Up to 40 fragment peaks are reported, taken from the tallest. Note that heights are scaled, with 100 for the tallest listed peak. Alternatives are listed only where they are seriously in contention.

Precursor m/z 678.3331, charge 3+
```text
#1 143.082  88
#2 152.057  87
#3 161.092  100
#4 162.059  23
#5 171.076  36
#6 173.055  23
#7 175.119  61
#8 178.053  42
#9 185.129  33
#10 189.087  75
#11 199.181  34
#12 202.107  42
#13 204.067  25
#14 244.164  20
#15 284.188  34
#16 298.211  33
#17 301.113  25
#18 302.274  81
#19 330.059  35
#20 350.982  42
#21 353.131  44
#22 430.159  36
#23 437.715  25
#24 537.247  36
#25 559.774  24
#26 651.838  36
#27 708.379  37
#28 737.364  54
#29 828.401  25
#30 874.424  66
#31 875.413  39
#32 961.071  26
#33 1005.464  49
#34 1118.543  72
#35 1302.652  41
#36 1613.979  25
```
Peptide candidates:
  STGDQELAILMHSIALCCK - 99%
Mods: none
Calculated monoisotopic mass: 2031.9792 Da
Precursor error: -0.8 ppm
Matched intensity: 51%
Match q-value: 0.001
Organism: Ectocarpus siliculosus
Interpreted peaks:
161.092  a2
171.076  b2-H2O
173.055  int(GD)
185.129  int(LA)
189.087  b2
298.211  int(LAI)
301.113  int(GDQ)
353.131  y3
437.715  y8^2+
537.247  y5
559.774  y10^2+
651.838  y12^2+
708.379  y13^2+
737.364  y7
874.424  y8
1005.464  y9
1118.543  y10
1302.652  y12

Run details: The sample analysed here came from Ectocarpus siliculosus. Conditions of this sample: strain: Ec32; material: histones from isolated nuclei; extract: acid-extracted histones, SDS-PAGE gel band, protease digest. Protease for the digest: trypsin. Fragmentation: HCD; instrument: Q Exactive HF-X.